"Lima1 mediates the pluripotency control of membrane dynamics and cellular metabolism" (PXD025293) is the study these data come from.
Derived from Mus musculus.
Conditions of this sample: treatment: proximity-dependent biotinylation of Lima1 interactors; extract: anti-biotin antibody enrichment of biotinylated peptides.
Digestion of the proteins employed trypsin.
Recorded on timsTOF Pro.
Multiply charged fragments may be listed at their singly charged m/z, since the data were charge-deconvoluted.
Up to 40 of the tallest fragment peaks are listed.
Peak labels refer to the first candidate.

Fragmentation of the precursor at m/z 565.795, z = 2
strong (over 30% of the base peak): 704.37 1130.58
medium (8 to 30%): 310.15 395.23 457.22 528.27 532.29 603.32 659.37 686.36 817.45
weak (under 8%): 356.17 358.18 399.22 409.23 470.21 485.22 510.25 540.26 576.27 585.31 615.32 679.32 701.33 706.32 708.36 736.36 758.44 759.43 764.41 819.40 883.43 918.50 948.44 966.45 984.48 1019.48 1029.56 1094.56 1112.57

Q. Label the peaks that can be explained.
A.
310.15	int TAH
356.17	int AHF
395.23	y3
409.23	y7²⁺
457.22	int TAHF
510.25	b5-H2O
528.27	b5
532.29	y4
585.31	y5-H2O
603.32	y5
686.36	y6-H2O
704.37	y6
708.36	a7
736.36	b7
817.45	y7
883.43	b8
918.50	y8
984.48	b9
1130.58	parent

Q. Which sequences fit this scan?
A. [-17.0265]-QTTITAHFTK
Certainty: 99%

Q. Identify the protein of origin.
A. DNA (cytosine-5)-methyltransferase 1 (Dnmt1, P13864), residues 162 to 171.

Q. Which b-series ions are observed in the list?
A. b5, b7, b8 and b9.

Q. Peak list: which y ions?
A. y3, y4, y5, y6, y7 and y8.